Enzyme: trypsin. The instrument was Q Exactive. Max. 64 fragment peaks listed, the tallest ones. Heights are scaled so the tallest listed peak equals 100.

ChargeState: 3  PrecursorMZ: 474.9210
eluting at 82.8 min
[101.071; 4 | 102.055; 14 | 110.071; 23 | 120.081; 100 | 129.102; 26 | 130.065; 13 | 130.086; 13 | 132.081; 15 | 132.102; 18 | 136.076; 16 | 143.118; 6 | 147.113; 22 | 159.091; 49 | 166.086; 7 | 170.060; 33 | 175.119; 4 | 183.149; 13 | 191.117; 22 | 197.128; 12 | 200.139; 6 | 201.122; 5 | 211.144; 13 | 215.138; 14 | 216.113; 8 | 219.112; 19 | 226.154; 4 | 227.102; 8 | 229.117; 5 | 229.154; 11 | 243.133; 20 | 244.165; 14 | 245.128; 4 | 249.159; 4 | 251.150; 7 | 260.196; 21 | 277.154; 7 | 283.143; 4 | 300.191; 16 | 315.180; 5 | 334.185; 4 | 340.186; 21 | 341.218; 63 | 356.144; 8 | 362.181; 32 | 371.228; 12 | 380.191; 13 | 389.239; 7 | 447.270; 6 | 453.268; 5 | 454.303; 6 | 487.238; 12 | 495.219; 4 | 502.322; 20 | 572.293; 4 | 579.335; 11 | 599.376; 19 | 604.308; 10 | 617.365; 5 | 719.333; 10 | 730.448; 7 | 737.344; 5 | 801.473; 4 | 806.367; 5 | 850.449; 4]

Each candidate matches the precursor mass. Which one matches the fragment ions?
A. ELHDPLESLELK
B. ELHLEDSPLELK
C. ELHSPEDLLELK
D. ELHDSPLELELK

B (ELHLEDSPLELK). Ion types: b and y; matched: 7 for A, 9 for B, 7 for C and 7 for D.

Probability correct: 0.99
Assigned peaks: 102.055: a_1+ | 110.071: imm H | 129.102: y_1-H2O+ | 130.086: y_1-NH3+ | 147.113: y_1+ | 215.138: a_2+ | 243.133: b_2+ | 260.196: y_2+ | 300.191: y_5++ | 340.186: PLE internal | 362.181: b_3-H2O+ | 371.228: y_3-H2O+ | 380.191: b_3+ | 389.239: y_3+ | 453.268: PLEL internal | 495.219: HLED internal | 502.322: y_4+ | 599.376: y_5+ | 604.308: b_5-H2O+ | 719.333: b_6-H2O+ | 737.344: b_6+ | 806.367: b_7-H2O+